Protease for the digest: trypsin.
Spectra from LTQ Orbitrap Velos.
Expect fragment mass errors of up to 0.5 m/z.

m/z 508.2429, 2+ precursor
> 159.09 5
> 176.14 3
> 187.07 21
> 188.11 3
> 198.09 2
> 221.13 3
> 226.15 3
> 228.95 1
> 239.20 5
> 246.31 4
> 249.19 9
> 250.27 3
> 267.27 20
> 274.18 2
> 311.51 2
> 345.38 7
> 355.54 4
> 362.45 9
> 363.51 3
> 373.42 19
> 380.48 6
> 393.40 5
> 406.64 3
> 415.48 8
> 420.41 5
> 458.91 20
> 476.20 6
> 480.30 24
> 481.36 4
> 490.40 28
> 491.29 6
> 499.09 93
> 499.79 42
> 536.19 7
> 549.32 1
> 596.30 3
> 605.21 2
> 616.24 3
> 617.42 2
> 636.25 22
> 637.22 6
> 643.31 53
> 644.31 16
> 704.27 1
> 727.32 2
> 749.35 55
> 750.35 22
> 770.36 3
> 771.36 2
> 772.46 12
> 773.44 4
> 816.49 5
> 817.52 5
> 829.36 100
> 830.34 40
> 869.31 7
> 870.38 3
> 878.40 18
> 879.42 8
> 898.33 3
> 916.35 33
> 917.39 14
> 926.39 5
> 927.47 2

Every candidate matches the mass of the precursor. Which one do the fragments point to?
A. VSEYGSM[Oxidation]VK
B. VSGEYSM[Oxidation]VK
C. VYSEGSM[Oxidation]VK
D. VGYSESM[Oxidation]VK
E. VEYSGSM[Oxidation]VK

Candidate B.

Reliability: almost certain
Peak identities:
829.36  y7
499.09  p-H2O++
643.31  y5
830.34  y7 isotope
916.35  y8
480.30  y4
187.07  b2
458.91  y8++
644.31  y5 isotope
917.39  y8 isotope
772.46  y6
869.31  b8
536.19  b5
393.40  y3
159.09  a2
481.36  y4 isotope
773.44  y6 isotope
246.31  y2
870.38  b8 isotope
226.15  b3-H2O
770.36  b7
898.33  y8-H2O
605.21  b6-H2O